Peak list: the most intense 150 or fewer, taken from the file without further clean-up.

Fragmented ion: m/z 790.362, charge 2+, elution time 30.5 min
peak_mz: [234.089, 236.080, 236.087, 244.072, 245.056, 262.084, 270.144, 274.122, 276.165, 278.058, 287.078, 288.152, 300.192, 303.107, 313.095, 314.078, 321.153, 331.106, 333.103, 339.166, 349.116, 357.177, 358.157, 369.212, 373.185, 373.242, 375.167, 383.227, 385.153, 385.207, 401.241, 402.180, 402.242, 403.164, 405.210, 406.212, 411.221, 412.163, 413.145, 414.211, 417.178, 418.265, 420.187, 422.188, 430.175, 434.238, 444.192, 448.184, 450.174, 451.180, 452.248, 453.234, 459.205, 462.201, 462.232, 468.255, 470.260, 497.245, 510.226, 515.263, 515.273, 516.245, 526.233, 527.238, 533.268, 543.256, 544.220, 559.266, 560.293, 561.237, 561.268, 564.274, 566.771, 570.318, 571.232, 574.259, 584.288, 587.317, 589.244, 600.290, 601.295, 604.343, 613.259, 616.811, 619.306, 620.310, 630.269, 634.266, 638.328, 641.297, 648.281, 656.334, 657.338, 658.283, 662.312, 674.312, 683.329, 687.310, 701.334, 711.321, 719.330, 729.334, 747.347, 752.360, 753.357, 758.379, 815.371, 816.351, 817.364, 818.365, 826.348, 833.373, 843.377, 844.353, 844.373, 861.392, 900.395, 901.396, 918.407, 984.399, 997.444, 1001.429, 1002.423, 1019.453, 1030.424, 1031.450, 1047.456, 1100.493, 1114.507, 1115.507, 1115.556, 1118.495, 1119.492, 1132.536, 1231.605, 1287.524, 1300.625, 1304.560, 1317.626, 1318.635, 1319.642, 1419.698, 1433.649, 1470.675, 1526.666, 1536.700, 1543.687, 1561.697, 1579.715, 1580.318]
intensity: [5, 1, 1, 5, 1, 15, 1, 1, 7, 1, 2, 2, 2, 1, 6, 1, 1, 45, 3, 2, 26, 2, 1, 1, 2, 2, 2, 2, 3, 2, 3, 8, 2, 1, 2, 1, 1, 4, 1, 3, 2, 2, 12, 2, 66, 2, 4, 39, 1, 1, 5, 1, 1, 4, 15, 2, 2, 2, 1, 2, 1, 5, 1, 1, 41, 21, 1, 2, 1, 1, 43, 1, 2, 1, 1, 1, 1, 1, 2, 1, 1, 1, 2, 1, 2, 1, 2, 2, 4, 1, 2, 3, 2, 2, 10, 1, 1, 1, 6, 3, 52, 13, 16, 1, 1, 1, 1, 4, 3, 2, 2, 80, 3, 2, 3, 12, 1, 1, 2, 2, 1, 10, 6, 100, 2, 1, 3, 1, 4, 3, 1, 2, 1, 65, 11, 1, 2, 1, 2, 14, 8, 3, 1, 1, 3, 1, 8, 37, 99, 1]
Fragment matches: y(2)+ = 276.165 | y(3)+ = 405.210 | y(4)+ = 462.232 | y(5)+ = 533.268 | y(6)+ = 662.312 | y(7)+ = 719.330 | y(8)+ = 833.373 | y(9)+ = 1019.453 | y(9)++ = 510.226 | y(10)+ = 1132.536 | y(10)++ = 566.771 | y(11)+ = 1231.605 | y(12)+ = 1318.635 | y(13)+ = 1419.698 | b(2)+ = 262.084 | b(3)+ = 349.116 | b(4)+ = 448.184 | b(5)+ = 561.268 | b(6)+ = 747.347 | b(7)+ = 861.392 | b(8)+ = 918.407 | b(9)+ = 1047.456 | b(10)+ = 1118.495 | b(12)+ = 1304.560 | y(5)-H2O+ = 515.263 | y(5)-NH3+ = 516.245 | y(8)-H2O+ = 815.371 | y(8)-NH3+ = 816.351 | y(9)-H2O+ = 1001.429 | y(12)-H2O+ = 1300.625 | b(2)-H2O+ = 244.072 | b(3)-H2O+ = 331.106 | b(4)-H2O+ = 430.175 | b(5)-H2O+ = 543.256 | b(6)-H2O+ = 729.334 | b(7)-H2O+ = 843.377 | b(7)-NH3+ = 844.353 | b(8)-H2O+ = 900.395 | b(9)-NH3+ = 1030.424 | b(10)-H2O+ = 1100.493 | b(12)-NH3+ = 1287.524 | a(2)+ = 234.089 | a(4)+ = 420.187 | parent+ = 1579.715 | SVL internal = 300.192 | TSVL internal = 401.241 | LWN internal = 414.211 | TSVL internal isotope = 402.242 | y(3)+ isotope = 406.212 | b(7)-H2O+ isotope = 844.373 | b(8)-H2O+ isotope = 901.396 | b(10)+ isotope = 1119.492 | y(12)+ isotope = 1319.642
Proposed peptide: C(cam)TSVLWNGEAGETR - 99%
Modified residues: carbamidomethylation on C1; Calculated mass: 1578.7097 Da; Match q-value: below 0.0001; Protein: Large ribosomal subunit assembly factor BipA (bipA, A0A0H3C6J8); Species: Caulobacter vibrioides; Order taken from the database: T13-R14

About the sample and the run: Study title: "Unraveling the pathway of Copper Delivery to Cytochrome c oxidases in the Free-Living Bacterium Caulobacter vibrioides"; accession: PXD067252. Biological source: Caulobacter vibrioides NA1000. Recorded for this sample: strain: NA1000; material: whole cells. Proteins were cut into peptides with trypsin. The instrument in this experiment was timsTOF Pro.